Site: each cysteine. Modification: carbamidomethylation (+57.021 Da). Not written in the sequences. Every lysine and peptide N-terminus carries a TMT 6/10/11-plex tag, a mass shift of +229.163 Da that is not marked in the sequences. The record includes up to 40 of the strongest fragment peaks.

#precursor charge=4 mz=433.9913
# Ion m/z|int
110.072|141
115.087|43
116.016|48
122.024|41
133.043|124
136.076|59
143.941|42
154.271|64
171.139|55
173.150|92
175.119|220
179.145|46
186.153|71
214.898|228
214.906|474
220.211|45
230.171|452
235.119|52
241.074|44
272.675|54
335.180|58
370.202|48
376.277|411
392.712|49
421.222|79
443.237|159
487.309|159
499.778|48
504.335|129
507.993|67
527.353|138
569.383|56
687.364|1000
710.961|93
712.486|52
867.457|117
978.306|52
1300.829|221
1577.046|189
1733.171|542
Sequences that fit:
* RGEDPTIACQK (confidence 99%)
PTMs: only the fixed ones
Chemical formula: C67[13C]8H127N19[15N]2O23S
Precursor error: +1.0 ppm
Explained intensity: 45%
Organism: Homo sapiens
Peak identities: 687.364 (b4); 230.171 (whole tag); 376.277 (y1); 487.309 (y2-17); 443.237 (b6^2); 504.335 (y2); 133.043 (Imm-C(cam)); 867.457 (b6-18); 335.180 (b4-18^2); 392.712 (b5^2); 499.778 (b7^2)

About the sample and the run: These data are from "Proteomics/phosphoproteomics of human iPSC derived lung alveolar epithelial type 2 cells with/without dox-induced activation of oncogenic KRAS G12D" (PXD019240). The origin of the sample is Homo sapiens. Experimental condition: strain: iPSC line with NKX2-1 GFP and SFTPC tdTomato reporters; material: iPSC-derived alveolar epithelial type 2 cells; genotype: doxycycline-inducible KRAS G12D in AAVS1; extract: whole proteome; tmt mix: doxycycline vs vehicle. Digestion was done with trypsin. Measurements were performed with Q Exactive HF-X as the instrument. The peak lists were processed by MaxQuant, which moves fragments of known charge to their 1+ m/z.